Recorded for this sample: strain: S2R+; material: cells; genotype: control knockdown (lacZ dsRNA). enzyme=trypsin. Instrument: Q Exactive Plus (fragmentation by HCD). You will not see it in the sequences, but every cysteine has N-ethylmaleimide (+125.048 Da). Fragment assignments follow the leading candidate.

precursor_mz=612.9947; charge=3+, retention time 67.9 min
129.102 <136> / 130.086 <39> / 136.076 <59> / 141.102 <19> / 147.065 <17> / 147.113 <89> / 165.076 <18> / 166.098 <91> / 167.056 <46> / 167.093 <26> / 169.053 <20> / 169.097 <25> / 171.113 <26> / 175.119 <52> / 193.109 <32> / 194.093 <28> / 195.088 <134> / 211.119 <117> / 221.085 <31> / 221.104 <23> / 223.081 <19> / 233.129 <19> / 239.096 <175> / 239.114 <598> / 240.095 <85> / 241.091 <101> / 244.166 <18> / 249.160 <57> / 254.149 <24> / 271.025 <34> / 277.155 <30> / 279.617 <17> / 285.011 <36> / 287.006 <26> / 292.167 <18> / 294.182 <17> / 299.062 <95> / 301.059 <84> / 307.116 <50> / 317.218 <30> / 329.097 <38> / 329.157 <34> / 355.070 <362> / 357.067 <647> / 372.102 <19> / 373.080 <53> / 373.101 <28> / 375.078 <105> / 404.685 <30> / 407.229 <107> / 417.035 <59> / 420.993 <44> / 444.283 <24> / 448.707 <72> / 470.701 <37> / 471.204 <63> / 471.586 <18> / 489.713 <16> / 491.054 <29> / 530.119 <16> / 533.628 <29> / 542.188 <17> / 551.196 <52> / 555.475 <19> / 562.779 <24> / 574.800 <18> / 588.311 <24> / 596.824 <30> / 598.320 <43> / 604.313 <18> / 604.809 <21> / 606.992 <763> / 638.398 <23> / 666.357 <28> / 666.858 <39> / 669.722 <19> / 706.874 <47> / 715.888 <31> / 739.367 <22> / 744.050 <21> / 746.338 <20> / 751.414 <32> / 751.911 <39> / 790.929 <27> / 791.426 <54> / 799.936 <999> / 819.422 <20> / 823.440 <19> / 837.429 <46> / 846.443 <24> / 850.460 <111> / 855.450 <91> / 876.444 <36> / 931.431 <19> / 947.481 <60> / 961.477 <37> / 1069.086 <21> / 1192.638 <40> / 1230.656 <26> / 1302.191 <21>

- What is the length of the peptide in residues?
  It has 16 residues.

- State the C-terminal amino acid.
  The residue is lysine (K).

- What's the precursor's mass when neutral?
  In daltons, 1835.962, from (m/z − 1.00728) × 3.

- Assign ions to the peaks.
  129.10	y1-H2O
130.09	y1-NH3
136.08	Imm-Y
141.10	int. PA-CO
147.11	y1
169.10	int. PA
171.11	int. AV
211.12	a2
221.10	b2-H2O
239.11	b2
292.17	y2-H2O
407.23	y3
533.63	y14^3
604.31	y5-H2O
606.99	p-H2O^3
638.40	int. PAVTIR
666.36	y11^2
666.86	y11^2+i
706.87	b13-H2O^2
751.41	y13^2
751.91	y13^2+i
790.93	y14-H2O^2
791.43	y14-NH3^2
799.94	y14^2
837.43	b15-NH3^2
850.46	y15^2
961.48	y8
1230.66	y10

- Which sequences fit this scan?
  HTPAVTIRPQNQSPYK
Confidence in the match: 99%